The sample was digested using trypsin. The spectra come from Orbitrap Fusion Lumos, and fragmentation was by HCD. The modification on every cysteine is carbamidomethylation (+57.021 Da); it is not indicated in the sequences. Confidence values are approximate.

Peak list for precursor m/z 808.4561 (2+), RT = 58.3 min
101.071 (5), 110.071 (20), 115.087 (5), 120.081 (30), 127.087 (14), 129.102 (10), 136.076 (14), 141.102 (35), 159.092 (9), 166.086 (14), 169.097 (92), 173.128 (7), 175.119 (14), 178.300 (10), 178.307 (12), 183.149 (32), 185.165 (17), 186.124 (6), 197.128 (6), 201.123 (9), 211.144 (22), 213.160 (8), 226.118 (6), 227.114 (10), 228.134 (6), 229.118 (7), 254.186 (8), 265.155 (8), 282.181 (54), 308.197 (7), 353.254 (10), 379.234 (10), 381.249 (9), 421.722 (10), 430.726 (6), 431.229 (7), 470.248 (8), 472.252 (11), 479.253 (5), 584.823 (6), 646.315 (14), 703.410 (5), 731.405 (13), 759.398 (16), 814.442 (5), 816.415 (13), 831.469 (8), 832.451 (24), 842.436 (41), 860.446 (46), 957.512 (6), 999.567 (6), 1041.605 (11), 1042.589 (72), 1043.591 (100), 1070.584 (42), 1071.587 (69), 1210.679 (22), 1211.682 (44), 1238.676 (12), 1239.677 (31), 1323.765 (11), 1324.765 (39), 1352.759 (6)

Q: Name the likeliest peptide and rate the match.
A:
* SRVESSLTPLPALVF, almost certain, 99%

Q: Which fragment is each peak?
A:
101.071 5 ?
110.071 20 ?
115.087 5 ?
120.081 30 imm F
127.087 14 ?
129.102 10 ?
136.076 14 ?
141.102 35 ?
159.092 9 ?
166.086 14 y1
169.097 92 ?
173.128 7 ?
175.119 14 ?
178.300 10 ?
178.307 12 ?
183.149 32 ?
185.165 17 ?
186.124 6 ?
197.128 6 ?
201.123 9 ?
211.144 22 ?
213.160 8 ?
226.118 6 ?
227.114 10 b2-NH3
228.134 6 ?
229.118 7 ?
254.186 8 ?
265.155 8 y2
282.181 54 internal LPA
308.197 7 internal PLP
353.254 10 ?
379.234 10 internal PLPA
381.249 9 internal PALV
421.722 10 b8-H2O++
430.726 6 b8++
431.229 7 ?
470.248 8 b9-H2O++
472.252 11 b4
479.253 5 b9++
584.823 6 ?
646.315 14 b6
703.410 5 ?
731.405 13 a7
759.398 16 b7
814.442 5 ?
816.415 13 ?
831.469 8 ?
832.451 24 a8
842.436 41 b8-H2O
860.446 46 b8
957.512 6 ?
999.567 6 ?
1041.605 11 ?
1042.589 72 a10
1043.591 100 ?
1070.584 42 b10
1071.587 69 ?
1210.679 22 a12
1211.682 44 ?
1238.676 12 b12
1239.677 31 ?
1323.765 11 ?
1324.765 39 ?
1352.759 6 ?

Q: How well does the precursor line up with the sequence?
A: Computed m/z 808.4563, giving -0.3 ppm error.

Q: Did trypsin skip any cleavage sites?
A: 1, after R2.